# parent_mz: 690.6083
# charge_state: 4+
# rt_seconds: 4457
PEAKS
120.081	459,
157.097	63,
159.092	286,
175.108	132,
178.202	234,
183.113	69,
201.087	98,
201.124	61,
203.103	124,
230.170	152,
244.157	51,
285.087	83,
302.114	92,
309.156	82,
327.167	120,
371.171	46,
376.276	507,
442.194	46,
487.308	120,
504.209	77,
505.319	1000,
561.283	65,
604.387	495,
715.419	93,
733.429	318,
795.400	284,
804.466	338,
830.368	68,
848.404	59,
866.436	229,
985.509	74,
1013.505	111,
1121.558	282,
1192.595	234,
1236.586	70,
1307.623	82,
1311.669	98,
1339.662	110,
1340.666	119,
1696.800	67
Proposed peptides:
- TTWDPTQPPRDLTDAFLAEVEK[TMT6plex] | 0.90
Mods: a TMT 6/10/11-plex tag on K22
Calculated monoisotopic mass: 2758.4017 Da
Mass error: +0.9 ppm
Bond coverage: 9 of 21
Source protein: Cytochrome P450 (Cyp2d22, Q9JKY7)
Neutral mass: 2758.404 Da
Annotation: 120.081 = immonium F, 159.092 = immonium W, 175.108 = a2, 201.087 = int(AE), 203.103 = b2, 230.170 = tag ion, 244.157 = y2-H2O++, 302.114 = int(WD), 309.156 = int(PTQ-H2O), 327.167 = int(PTQ), 371.171 = b3-H2O, 376.276 = y1, 442.194 = int(DPTQ), 487.308 = y2-H2O, 504.209 = b4, 505.319 = y2, 604.387 = y3, 715.419 = y4-H2O, 733.429 = y4, 804.466 = y5, 830.368 = b7, 848.404 = b15++

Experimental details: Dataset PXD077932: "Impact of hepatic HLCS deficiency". Species: Mus musculus. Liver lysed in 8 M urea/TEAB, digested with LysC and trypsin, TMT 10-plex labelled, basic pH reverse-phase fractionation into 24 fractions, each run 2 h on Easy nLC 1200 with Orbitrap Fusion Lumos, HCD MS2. Sample conditions: run type: fraction series; material: liver; genotype: Hlcs floxed; time: 24 h fasted; tmt mix: eGFP-injected control and iCre-injected Hlcs liver knockout; fraction: 14. The proteins underwent trypsin digestion. Instrument used: Orbitrap Fusion Lumos. Fragmentation used: HCD.